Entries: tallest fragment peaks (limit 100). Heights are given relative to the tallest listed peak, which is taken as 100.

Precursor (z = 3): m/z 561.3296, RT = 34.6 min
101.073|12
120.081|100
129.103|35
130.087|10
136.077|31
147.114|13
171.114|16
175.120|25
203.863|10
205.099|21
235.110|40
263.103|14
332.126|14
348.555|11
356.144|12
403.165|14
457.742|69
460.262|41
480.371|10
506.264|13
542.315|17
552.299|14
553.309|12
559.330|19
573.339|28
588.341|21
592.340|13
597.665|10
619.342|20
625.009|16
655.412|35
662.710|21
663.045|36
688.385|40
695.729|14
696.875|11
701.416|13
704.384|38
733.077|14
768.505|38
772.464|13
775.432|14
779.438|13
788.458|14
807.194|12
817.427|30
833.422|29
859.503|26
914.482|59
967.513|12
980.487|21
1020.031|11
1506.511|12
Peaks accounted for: 175.120 y1+, 460.262 y3+, 559.330 y4+, 688.385 y5+, 817.427 y6+, 914.482 y7+, 457.742 y7++, 655.412 b7+, 768.505 b8+, 542.315 y4-NH3+, 553.309 b11-H2O++
Plausible peptides:
1. KVGLSLGLPEEVVWR, secure, 99%
Formula: C78H128N20O21 | Calculated monoisotopic mass: 1680.9563 Da | Precursor error: +6.3 ppm | Explained intensity: 32% | Bond coverage: 7 of 14 | Species: Acididesulfobacillus acetoxydans | Measured neutral mass: 1680.967 Da | Order not shown by the fragments: K1-G7, V13-W14

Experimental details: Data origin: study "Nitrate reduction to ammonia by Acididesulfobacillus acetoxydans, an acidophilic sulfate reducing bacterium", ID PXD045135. Sampled organism(s): Acididesulfobacillus acetoxydans. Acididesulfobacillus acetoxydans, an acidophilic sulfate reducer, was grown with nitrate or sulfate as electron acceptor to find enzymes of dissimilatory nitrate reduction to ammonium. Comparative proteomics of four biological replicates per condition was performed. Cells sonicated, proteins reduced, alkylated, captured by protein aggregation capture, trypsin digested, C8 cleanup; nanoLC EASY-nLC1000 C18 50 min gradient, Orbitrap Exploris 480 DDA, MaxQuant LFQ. The sample: strain: DSM 29876; material: cells; medium: anoxic basal medium with glycerol and yeast extract; time: mid-exponential phase; treatment: nitrate as electron acceptor (20 mM nitrate). The digesting enzyme was trypsin. Mass spectrometer: Orbitrap Exploris 480. Fragmentation method: HCD.